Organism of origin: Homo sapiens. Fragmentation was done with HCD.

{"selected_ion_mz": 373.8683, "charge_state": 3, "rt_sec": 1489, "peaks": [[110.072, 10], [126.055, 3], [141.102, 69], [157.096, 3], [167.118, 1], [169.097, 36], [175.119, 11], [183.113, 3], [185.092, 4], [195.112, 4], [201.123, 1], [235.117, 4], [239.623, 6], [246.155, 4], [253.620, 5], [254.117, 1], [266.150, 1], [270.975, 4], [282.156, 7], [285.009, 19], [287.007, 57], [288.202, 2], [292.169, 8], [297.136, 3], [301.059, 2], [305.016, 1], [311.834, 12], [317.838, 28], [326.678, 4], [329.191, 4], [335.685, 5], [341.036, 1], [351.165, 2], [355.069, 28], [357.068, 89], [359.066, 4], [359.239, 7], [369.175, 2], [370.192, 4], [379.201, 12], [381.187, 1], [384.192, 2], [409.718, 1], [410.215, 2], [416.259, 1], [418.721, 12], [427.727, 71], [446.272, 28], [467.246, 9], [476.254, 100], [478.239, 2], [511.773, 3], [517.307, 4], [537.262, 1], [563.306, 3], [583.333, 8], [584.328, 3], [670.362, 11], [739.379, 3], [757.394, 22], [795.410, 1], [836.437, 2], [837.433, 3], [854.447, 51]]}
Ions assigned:
immonium H	110.072
a2	141.102
internal PS-CO	157.096
internal PP-CO	167.118
b2	169.097
y1	175.119
internal SL-H2O	183.113
internal PS	185.092
internal PP	195.112
internal SL	201.123
y2	246.155
b3	266.150
y5 2+	292.169
y9 3+	317.838
y6-H2O 2+	326.678
y6 2+	335.685
y3	359.239
internal PPSS	369.175
y7-H2O 2+	370.192
y7 2+	379.201
y8-H2O 2+	418.721
y8 2+	427.727
y4	446.272
y9-H2O 2+	467.246
y9 2+	476.254
y10 2+	511.773
b6	537.262
y5	583.333
y6	670.362
y7-H2O	739.379
y7	757.394
y8-H2O	836.437
y8	854.447
Rank 1: PAPPSSHSLAR
Probability: 0.99
Modified residues: none
Molecular formula: C48H78N16O15
Precursor mass error: -0.2 ppm
Backbone bonds with an ion: 10 of 10
Precursor neutral mass: 1118.583 Da
Order taken from the database: none